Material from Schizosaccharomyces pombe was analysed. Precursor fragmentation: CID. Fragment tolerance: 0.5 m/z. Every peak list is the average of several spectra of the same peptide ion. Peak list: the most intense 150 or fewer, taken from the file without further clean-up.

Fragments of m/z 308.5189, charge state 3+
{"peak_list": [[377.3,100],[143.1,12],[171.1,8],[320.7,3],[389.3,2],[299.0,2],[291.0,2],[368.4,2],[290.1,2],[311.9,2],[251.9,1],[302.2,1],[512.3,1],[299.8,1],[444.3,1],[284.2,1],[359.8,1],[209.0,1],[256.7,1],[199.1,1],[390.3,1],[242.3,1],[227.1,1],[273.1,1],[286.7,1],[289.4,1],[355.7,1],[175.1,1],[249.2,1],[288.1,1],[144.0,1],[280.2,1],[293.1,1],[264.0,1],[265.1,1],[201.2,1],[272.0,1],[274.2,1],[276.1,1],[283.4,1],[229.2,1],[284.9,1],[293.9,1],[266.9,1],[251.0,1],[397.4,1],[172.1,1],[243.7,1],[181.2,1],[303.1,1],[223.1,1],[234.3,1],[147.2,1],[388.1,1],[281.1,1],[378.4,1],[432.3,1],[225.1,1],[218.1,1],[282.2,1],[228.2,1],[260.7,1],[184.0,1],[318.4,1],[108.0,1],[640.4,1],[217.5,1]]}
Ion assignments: a2 = 143.1, b2 = 171.1, y5^2 = 320.7, y6-H2O^2 = 368.4, y6^2 = 377.3
Candidates, best first:
#1 GIIQSLHR | high, 99%
PTMs: none | Molecular formula: C40H70N14O11 | Theoretical neutral mass: 922.5348 Da | Matched intensity: 78% | Taxon: Schizosaccharomyces pombe | Order not shown by the fragments: G1-I2, Q4-R8